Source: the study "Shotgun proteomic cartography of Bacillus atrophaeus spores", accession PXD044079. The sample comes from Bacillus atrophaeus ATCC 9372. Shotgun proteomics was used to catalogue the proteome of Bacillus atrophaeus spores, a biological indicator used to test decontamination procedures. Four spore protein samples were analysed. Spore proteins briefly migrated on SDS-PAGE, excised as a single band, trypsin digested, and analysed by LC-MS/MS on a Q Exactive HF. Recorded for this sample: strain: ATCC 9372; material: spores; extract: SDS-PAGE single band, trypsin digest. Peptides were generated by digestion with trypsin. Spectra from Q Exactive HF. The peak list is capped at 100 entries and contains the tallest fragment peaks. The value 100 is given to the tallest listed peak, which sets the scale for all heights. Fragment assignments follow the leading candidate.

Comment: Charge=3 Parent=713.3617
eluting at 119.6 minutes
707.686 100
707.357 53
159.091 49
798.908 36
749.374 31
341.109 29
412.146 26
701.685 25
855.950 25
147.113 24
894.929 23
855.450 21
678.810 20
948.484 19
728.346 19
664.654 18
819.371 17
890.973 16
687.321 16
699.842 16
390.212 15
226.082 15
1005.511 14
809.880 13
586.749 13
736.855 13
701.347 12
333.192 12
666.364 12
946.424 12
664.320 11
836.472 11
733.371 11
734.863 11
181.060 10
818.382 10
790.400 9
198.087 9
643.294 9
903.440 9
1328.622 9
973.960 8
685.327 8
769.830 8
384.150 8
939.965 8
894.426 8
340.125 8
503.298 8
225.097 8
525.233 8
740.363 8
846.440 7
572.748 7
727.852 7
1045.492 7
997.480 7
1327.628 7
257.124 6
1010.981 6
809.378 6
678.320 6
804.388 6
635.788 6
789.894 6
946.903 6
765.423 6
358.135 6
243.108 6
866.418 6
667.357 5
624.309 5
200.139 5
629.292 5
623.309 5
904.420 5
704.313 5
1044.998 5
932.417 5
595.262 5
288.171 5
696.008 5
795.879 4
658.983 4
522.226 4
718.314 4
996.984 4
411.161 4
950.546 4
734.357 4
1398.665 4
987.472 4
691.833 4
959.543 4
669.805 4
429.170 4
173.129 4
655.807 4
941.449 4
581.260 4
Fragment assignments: 147.113 is y1; 333.192 is y2; 390.212 is y3; 503.298 is y4; 666.364 is y5; 765.423 is y6; 836.472 is y7; 1327.628 is y11; 664.320 is y11++; 1398.665 is y12; 699.842 is y12++; 749.374 is y13++; 798.908 is y14++; 855.450 is y15++; 890.973 is y16++; 948.484 is y17++; 1005.511 is y18++; 243.108 is b2; 358.135 is b3; 429.170 is b4; 655.807 is y11-NH3++; 740.363 is y13-H2O++; 789.894 is y14-H2O++; 790.400 is y14-NH3++; 846.440 is y15-H2O++; 939.965 is y17-NH3++; 996.984 is y18-NH3++; 225.097 is b2-H2O; 226.082 is b2-NH3; 340.125 is b3-H2O; 341.109 is b3-NH3; 411.161 is b4-H2O; 412.146 is b4-NH3; 525.233 is b5-NH3; 623.309 is b6-H2O; 624.309 is b6-NH3; 707.357 is precursor-H2O+++; 707.686 is precursor-NH3+++; 159.091 is immonium W; 855.950 is y15++ M+1; 997.480 is y18-NH3++ M+1; 1328.622 is y11 M+1
Leading candidate: QNDALVVAPNELAVYLGWK + a potassium ion in place of a proton (+37.956 Da) (site open) (0.90)
Protein: UPF0173 metal-dependent hydrolase BATR1942_12435 (BATR1942_12435, A0ABM5LZS8); Residues: 63-81; Taxon: Bacillus atrophaeus; Measured neutral mass: 2137.063 Da